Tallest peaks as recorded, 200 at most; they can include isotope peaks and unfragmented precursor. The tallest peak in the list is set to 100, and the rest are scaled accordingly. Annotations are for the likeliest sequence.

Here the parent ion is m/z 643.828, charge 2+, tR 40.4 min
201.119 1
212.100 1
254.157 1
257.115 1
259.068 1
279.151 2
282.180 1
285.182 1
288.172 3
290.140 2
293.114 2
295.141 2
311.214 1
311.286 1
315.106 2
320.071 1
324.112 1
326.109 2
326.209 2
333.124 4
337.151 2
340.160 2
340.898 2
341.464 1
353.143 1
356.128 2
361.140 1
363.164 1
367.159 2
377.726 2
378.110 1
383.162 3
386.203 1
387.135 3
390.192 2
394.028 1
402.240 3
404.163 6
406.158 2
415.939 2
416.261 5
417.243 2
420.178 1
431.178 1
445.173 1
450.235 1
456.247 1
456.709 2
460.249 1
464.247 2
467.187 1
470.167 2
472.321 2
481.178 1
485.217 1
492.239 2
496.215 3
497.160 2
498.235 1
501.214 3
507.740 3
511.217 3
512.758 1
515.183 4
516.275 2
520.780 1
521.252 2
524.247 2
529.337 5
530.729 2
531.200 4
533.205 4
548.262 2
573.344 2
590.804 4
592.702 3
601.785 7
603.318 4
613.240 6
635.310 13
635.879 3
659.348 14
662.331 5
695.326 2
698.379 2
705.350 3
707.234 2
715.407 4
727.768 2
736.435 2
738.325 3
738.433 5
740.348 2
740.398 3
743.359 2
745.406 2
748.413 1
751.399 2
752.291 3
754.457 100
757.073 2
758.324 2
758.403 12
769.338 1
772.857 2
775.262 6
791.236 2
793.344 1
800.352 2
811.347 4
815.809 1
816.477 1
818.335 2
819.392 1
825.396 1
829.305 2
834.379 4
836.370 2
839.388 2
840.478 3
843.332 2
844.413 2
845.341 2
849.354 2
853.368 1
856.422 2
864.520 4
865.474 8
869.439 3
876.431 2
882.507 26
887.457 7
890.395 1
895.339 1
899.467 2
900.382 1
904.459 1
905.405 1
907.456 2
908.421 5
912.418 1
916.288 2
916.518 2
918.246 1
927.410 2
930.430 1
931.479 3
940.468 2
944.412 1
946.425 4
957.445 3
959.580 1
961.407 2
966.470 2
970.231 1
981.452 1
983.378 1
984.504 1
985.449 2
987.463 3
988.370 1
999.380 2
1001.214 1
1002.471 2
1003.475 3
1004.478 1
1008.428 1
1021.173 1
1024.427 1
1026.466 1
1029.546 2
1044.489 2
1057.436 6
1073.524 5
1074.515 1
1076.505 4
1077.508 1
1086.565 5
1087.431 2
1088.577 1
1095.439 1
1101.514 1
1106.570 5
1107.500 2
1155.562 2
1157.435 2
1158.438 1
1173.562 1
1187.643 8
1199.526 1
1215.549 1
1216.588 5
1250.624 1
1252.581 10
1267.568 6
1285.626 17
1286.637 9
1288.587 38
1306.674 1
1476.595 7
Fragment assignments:
ion	m/z
y3 +QIR	416.26
y4 +L	529.34
y6 +PQ	754.46
y6++	377.73
y7 +Q	882.51
y8 +M[+15.9949]	1029.55
y9 +G	1086.57
b5	533.21
b7 +PQ	758.32
y7-NH3	865.47
b4-H2O	387.14
b5-H2O	515.18
b6-NH3	613.24
b8-H2O	853.37
b9-H2O	981.45
parent-NH3++	635.31
int GM[+15.9949]Q	333.12
int M[+15.9949]QPQ	501.21
Peptide: EAGM[+15.9949]QPQLQIR
Reliability: very strong, 99%
Not ruled out: nothing close
Calculated mass: 1285.6449 Da
Intensity explained: 29%
Bonds covered: 6 of 10
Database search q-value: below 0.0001
Precursor neutral mass: 1285.641 Da

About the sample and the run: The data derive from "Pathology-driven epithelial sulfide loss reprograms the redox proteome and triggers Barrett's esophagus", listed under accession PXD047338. Taxonomy: Homo sapiens. Recorded for this sample: material: esophageal biopsy. Proteins were cut into peptides with trypsin. Acquisition instrument: timsTOF Pro 2.